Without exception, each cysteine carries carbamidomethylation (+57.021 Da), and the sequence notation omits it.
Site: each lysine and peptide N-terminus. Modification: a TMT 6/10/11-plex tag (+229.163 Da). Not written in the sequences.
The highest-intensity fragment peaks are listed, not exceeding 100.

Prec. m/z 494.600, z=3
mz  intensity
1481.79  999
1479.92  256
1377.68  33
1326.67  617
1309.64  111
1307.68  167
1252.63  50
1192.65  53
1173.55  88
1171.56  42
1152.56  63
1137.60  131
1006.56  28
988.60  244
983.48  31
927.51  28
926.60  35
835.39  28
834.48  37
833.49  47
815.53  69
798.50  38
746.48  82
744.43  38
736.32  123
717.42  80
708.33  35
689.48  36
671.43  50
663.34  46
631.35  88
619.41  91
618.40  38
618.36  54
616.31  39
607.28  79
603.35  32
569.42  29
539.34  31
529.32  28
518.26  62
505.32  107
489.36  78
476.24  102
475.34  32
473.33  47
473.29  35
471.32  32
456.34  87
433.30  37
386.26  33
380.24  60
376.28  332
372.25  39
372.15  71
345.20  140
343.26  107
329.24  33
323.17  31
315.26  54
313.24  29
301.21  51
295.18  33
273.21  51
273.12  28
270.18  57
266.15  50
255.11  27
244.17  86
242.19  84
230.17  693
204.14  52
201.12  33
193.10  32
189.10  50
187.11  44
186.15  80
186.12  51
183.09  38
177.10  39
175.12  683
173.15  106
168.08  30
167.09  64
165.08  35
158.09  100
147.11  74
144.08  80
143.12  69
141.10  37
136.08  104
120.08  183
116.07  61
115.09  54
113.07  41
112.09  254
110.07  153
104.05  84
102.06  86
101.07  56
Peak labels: y1 175.12, y4 746.48, y6 1006.56, y7 1137.60, b1 345.20, b2 476.24, b3 607.28, b4 736.32, b5 835.39, b6 1192.65, b7 1307.68, y1-17 158.09, y2-17 273.12, a4 708.33, p 1481.79, E immonium 102.06, M immonium 104.05, R-17 immonium 112.09, cleaved tag 230.17
What it could be:
- DMMEVKDR [0.99]
Mods: only the fixed ones
Elemental formula: C56[13C]8H110N14[15N]2O19S2
Monoisotopic mass: 1480.7784 Da
Share of listed intensity explained: 40%
Backbone bonds with an ion: 7 of 7
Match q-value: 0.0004
Protein's organism: Cupriavidus necator
Observed mass: 1480.778 Da

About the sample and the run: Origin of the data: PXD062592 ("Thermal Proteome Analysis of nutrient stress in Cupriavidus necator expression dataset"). Source species: Cupriavidus necator H16. Cells lysed in urea or heated over a 30–100 °C gradient then lysed; tryptic digestion, TMT-10plex labelling for thermal profiling; nano-LC C18, 300 min gradient; Q Exactive positive mode, top-12 DDA HCD; MaxQuant search. Sample details: strain: H16; material: cells. Enzyme used for proteolysis: trypsin. What were the spectra measured on? Q Exactive. Fragment m/z values are singly charged equivalents where a charge could be assigned, and as recorded otherwise.